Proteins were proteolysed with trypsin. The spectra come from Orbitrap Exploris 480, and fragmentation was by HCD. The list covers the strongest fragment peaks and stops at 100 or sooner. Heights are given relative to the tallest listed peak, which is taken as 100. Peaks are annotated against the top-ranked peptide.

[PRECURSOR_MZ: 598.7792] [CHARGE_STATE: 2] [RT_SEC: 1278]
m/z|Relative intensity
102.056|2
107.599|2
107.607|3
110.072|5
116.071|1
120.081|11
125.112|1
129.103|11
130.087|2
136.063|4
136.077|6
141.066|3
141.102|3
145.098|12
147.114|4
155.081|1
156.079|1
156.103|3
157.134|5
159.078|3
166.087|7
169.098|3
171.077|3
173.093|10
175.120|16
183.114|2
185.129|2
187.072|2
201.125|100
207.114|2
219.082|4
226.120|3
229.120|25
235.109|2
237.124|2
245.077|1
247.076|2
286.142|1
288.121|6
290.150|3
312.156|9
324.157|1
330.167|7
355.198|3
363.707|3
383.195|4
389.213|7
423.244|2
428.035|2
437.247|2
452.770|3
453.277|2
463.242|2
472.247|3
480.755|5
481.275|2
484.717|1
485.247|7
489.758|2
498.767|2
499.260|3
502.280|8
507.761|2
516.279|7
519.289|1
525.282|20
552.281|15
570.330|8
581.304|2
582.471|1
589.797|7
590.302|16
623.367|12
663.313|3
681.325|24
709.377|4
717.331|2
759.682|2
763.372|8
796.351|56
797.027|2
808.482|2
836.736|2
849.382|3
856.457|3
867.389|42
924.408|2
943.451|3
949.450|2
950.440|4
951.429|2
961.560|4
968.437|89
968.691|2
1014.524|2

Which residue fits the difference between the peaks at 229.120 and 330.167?
Subtraction gives 101.047, which matches the residue mass of threonine (T) (101.048).

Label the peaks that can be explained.
- 102.056: imm(E)
- 136.077: imm(Y)
- 145.098: int. TA-CO
- 155.081: int. TA-H2O
- 159.078: int. AD-CO
- 173.093: int. TA
- 175.120: y1
- 187.072: int. AD
- 201.125: a2
- 229.120: b2
- 245.077: int. DE
- 288.121: int. TAD
- 290.150: y2
- 312.156: b3-H2O
- 330.167: b3
- 383.195: b4-H2O
- 389.213: y3
- 484.717: y8 2+
- 552.281: y4
- 663.313: y5-H2O
- 681.325: y5
- 796.351: y6
- 849.382: y7-H2O
- 867.389: y7
- 968.437: y8

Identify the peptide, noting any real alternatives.
DITADEYVDR
ID confidence: confident
Alternative assignments: n/a

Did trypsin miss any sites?
Missed sites: 0.

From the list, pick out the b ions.
b2 and b3.

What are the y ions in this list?
y1, y2, y3, y4, y5, y6, y7 and y8.

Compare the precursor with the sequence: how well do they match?
Calculated m/z 598.7751 implies an error of +6.8 ppm.